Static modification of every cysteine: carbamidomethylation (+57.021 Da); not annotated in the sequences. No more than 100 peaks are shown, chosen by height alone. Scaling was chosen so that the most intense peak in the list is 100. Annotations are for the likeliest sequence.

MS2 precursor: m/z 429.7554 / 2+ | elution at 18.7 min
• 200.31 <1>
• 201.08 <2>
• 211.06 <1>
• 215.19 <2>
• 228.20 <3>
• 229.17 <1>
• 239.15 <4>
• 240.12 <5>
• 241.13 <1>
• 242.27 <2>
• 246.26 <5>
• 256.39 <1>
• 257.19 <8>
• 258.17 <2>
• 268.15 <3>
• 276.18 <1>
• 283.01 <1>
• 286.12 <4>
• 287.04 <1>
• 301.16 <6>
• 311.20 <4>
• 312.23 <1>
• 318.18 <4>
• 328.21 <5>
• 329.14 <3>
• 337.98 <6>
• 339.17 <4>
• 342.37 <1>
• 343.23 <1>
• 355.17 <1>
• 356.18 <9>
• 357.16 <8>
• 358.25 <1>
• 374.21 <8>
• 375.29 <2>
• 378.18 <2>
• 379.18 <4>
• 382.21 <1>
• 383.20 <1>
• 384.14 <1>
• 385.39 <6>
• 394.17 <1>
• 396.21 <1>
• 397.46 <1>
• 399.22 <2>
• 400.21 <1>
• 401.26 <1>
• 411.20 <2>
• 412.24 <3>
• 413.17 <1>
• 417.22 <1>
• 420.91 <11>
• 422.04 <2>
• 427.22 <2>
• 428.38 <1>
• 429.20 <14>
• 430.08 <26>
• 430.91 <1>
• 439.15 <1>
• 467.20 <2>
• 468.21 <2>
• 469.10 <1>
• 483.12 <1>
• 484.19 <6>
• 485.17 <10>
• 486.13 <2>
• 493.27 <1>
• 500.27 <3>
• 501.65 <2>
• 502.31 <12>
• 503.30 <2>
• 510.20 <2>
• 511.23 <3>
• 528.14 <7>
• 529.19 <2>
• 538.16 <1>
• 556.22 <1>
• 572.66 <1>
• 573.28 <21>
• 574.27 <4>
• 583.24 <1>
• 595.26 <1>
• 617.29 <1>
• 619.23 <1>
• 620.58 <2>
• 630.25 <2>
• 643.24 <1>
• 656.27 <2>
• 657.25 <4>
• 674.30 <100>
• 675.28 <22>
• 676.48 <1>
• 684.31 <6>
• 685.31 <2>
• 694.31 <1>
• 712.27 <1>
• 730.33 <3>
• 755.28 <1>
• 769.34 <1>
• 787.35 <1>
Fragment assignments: 228.20 [y(2)-H2O] | 246.26 [y(2)] | 268.15 [b(3)-H2O] | 286.12 [b(3)] | 356.18 [y(3)-H2O] | 374.21 [y(3)] | 375.29 [y(3) iso1] | 420.91 [prec-H2O²⁺] | 467.20 [b(5)-H2O] | 484.19 [y(4)-H2O] | 485.17 [b(5)] | 486.13 [b(5) iso1] | 502.31 [y(4)] | 503.30 [y(4) iso1] | 573.28 [y(5)] | 574.27 [y(5) iso1] | 656.27 [y(6)-H2O] | 674.30 [y(6)] | 675.28 [y(6) iso1] | 684.31 [a(7)]
Top hit: AITAQQVK
Probability: 99%
Modifications: none; Molecular formula: C37H67N11O12; Share of listed intensity explained: 54%; Bonds covered: 5 of 7; Taxon: Bacillus subtilis; Observed mass: 857.496 Da; Residues the ladder does not order: A1-I2, V7-K8

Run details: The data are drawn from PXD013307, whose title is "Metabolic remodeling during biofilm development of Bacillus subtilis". The sample was obtained from Bacillus subtilis subsp. subtilis NCIB 3610 = ATCC 6051 = DSM 10. The sample: strain: NCIB 3610; material: pellicle biofilm cells; time: 32 h. For digestion, trypsin was used. Method used for fragmentation: HCD. Low-resolution MS/MS; allow 0.5 m/z on fragment masses.